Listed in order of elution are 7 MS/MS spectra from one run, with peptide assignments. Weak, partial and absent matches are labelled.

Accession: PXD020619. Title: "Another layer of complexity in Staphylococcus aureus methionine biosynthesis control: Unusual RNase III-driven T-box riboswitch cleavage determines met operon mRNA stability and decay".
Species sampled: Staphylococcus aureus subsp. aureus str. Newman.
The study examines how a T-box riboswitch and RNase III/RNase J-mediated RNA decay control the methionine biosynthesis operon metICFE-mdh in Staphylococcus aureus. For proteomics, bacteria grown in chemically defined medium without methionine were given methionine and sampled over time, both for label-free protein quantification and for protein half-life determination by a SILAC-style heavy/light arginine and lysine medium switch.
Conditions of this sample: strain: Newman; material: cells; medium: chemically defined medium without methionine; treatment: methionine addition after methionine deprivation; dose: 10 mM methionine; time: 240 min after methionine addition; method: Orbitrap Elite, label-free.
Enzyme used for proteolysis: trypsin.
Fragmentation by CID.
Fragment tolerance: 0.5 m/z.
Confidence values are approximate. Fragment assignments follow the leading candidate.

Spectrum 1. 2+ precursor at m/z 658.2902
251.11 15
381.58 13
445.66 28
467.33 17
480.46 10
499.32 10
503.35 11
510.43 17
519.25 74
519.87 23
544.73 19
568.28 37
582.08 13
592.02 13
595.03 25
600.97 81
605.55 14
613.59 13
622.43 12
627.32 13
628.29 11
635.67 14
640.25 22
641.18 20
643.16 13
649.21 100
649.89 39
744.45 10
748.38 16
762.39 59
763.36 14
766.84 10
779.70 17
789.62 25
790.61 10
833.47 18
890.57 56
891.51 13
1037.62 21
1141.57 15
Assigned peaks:
y3 +YER	467.33
y4 +T	568.28
y5 +H[+57.0215]	762.39
y6 +A	833.47
y7 +G	890.57
y8 +F	1037.62
y8²⁺	519.25
y9²⁺ +Y	600.97
b6	748.38
b9 +TYE	1141.57
y5-H2O	744.45
y8-H2O²⁺	510.43
y9-H2O²⁺	592.02
a2	251.11
p-H2O²⁺	649.21
y5 M+1	763.36
y7 M+1	891.51
Top candidate: DYFGAH[+57.0215]TYER [90%]
Precursor mass error: +2.2 ppm
Protein: 6-phosphogluconate dehydrogenase, decarboxylating (gnd, Q931R3)

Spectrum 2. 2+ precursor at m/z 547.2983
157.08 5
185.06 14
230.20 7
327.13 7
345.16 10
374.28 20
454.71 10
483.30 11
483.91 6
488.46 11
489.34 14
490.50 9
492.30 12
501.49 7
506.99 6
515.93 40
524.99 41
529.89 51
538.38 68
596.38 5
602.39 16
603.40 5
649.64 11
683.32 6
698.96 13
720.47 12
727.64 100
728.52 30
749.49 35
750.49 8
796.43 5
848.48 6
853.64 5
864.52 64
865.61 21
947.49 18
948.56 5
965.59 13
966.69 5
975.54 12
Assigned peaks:
y3 +KVK	374.28
y4 +D	489.34
y5 +I	602.39
y6 +F	749.49
y7 +D	864.52
y8 +T	965.59
y8²⁺	483.30
b2 +[+57.0215]-AT	230.20
b3 +D	345.16
b4 +F	492.30
b6 +ID	720.47
b7 +K	848.48
b8 +V	947.49
b3-H2O	327.13
p-H2O²⁺	538.38
y5 M+1	603.40
y6 M+1	750.49
y7 M+1	865.61
y8 M+1	966.69
Top candidate: [+57.0215]-ATDFIDKVK [65%]; something unlisted [35%]

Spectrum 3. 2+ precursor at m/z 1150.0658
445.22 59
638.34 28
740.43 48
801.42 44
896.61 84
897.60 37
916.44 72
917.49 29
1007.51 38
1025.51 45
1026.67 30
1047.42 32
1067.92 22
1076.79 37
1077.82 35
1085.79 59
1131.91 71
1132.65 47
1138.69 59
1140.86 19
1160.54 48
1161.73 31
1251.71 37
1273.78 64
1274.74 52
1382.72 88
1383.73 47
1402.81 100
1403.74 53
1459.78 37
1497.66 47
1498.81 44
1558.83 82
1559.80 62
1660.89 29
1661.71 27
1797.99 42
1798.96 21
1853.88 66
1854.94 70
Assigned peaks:
y4	445.22
y7 +GTH	740.43
y9 +GV	896.61
y10 +E	1025.51
y11 +I	1138.69
y12 +I	1251.71
y13 +M	1382.72
y14 +D	1497.66
y15 +Y	1660.89
y16 +H	1797.99
b6	638.34
b7 +Y	801.42
b8 +D	916.44
b9 +M	1047.42
b10 +I	1160.54
b11 +I	1273.78
b12 +E	1402.81
b13 +G	1459.78
b14 +V	1558.83
b17 +GTH	1853.88
p-H2O²⁺	1140.86
y9 M+1	897.60
b8 M+1	917.49
y10 M+1	1026.67
b10 M+1	1161.73
b11 M+1	1274.74
y13 M+1	1383.73
b12 M+1	1403.74
y14 M+1	1498.81
b14 M+1	1559.80
y15 M+1	1661.71
y16 M+1	1798.96
b17 M+1	1854.94
Top candidate: SGKVEHYDMIIEGVGTHPNSK as its M+1 isotope [99%]
Protein: Coenzyme A disulfide reductase (cdr, A6QFI1)

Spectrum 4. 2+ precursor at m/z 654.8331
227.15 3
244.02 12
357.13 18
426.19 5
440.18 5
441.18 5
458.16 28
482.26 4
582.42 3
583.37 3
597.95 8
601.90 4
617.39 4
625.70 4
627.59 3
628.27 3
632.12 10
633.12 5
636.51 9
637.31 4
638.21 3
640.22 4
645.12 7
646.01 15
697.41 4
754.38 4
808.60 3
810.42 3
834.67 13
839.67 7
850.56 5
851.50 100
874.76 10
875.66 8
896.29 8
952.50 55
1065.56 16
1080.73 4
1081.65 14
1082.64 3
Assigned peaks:
y4	582.42
y5 +N[+0.9840]	697.41
y6 +G	754.38
y7 +P	851.50
y7²⁺	426.19
y8 +T	952.50
y9 +I	1065.56
y10²⁺ +E	597.95
b2 +NE	244.02
b3 +I	357.13
b4 +T	458.16
b2-NH3	227.15
b4-H2O	440.18
p-H2O²⁺	646.01
Top candidate: NEITPGN[+0.9840]FIFR [90%]
Precursor mass error: +0.5 ppm
Protein: Glycine--tRNA ligase (glyQS, A6QHA8)

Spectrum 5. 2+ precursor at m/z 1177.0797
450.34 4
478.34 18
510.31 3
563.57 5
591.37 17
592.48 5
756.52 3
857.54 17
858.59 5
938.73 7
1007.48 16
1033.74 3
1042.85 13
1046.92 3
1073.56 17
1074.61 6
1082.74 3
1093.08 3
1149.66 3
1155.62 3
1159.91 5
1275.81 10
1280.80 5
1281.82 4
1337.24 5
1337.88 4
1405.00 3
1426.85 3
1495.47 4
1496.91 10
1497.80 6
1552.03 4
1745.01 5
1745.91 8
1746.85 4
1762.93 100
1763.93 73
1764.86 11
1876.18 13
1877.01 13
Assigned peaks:
y4	510.31
y6 +FV	756.52
y7 +T	857.54
y9 +TD	1073.56
y11 +SD	1275.81
y12 +E	1405.00
y13 +F	1552.03
y15 +PN	1762.93
y16 +L	1876.18
y16²⁺	938.73
y18²⁺ +AH	1042.85
b4	478.34
b5 +L	591.37
b11	1280.80
b13 +TD	1496.91
y15-NH3	1745.91
y18-H2O²⁺	1033.74
a4	450.34
a5	563.57
y7 M+1	858.59
y9 M+1	1074.61
b11 M+1	1281.82
b13 M+1	1497.80
y15-NH3 M+1	1746.85
y15 M+1	1763.93
y16 M+1	1877.01
Top candidate: [+57.0215]-VIAHLPNFESDTDTFVATYR [70%]; something unlisted [30%]

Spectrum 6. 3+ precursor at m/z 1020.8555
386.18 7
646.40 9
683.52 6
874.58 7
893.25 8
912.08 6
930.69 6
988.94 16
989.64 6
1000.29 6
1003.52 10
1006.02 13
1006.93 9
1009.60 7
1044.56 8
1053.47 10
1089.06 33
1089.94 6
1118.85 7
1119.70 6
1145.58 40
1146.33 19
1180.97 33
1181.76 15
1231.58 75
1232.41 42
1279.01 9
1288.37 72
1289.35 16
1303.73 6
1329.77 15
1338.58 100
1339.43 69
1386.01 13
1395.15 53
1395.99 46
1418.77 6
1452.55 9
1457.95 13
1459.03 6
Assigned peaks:
y5	646.40
y7 +ID	874.58
y8 +D	989.64
y17²⁺	988.94
y18²⁺ +E	1053.47
y21²⁺ +AIA	1180.97
y22²⁺ +T	1231.58
y24²⁺ +TL	1338.58
y25²⁺ +L	1395.15
b3 +[+57.0215]-TNL	386.18
b26²⁺	1457.95
y25-H2O²⁺	1386.01
b6-H2O	683.52
y23-H2O²⁺ or y23-NH3²⁺	1279.01
Top candidate: [+57.0215]-TNLTLTAIAEAEKIEATDEDIDKELEK [30%]; something unlisted [70%]

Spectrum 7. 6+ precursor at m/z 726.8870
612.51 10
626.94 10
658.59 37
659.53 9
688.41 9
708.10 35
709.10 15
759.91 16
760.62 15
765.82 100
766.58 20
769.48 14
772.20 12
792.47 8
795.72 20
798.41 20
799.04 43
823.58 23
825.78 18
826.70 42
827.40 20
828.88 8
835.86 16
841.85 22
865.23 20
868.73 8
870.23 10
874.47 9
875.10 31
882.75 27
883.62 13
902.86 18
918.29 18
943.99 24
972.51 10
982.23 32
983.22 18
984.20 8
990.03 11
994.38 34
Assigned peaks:
y10²⁺	658.59
y11²⁺ +V	708.10
y19³⁺	765.82
b14²⁺	769.48
b18²⁺	982.23
Top candidate: NIGVSNFEPEHLEALLAQVSIKPVINQVEYHPYLTQHK as its M+1 isotope [75%]; something unlisted [25%]